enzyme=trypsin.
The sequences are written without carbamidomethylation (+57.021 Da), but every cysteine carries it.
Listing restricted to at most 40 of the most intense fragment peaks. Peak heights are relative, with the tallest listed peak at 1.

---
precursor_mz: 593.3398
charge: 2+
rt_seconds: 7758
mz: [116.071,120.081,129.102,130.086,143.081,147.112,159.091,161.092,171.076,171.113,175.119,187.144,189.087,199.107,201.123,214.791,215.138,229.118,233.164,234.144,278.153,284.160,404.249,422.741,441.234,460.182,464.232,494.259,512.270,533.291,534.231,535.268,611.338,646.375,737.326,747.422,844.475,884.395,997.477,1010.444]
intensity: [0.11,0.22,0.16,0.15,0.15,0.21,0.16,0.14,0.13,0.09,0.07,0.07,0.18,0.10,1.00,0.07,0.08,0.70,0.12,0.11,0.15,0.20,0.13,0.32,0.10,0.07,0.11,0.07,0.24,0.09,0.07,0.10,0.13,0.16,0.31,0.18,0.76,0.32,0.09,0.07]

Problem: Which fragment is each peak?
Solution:
y1-H2O: 129.102
y1-NH3: 130.086
y1: 147.112
internal AV: 171.113
internal TL-CO: 187.144
internal PT: 199.107
a2: 201.123
internal TL: 215.138
b2: 229.118
y2: 234.144
y4: 404.249
y8(2+): 422.741
internal PTLE: 441.234
internal PTLEA: 512.270
y5: 533.291
internal PTLEAV: 611.338
y6: 646.375
y7: 747.422
y8: 844.475

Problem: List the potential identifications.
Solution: DLLPTLEAVSK
Certainty: 99%